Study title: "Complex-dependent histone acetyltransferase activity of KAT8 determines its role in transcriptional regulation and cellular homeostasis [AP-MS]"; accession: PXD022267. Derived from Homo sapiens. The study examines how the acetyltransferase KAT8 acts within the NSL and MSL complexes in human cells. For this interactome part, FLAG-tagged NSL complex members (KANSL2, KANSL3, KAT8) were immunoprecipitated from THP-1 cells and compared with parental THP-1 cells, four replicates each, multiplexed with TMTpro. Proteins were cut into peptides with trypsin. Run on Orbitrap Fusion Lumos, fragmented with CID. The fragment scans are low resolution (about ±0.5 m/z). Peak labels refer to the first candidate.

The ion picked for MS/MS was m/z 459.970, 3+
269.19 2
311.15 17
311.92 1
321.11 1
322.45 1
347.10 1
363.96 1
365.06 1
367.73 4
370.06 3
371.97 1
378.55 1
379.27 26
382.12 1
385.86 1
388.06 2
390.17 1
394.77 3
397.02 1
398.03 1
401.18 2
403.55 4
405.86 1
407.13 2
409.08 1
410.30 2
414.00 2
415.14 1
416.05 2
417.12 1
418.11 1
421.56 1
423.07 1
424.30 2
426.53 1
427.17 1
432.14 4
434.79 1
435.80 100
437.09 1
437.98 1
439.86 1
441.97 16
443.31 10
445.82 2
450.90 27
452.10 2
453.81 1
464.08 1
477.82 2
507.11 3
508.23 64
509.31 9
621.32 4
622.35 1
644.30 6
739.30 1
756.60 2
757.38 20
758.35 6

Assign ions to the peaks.
508.23 (y2+ +GK(tmtpro)), 621.32 (y3+ +L), 311.15 (y3++), 367.73 (y4++ +I), 432.14 (y5++ +E), 644.30 (b3+ +(tmtpro)-LPE), 757.38 (b4+ +I), 379.27 (b4++), 435.80 (b5++ +L), 509.31 (y2+ 13C), 622.35 (y3+ 13C), 758.35 (b4+ 13C)

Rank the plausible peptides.
(tmtpro)-LPEILGK(tmtpro) (confidence 0.98)

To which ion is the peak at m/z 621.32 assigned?
You are looking at y3+ at m/z 621.32, which corresponds to the last 3 residues (LGK), charge 1+.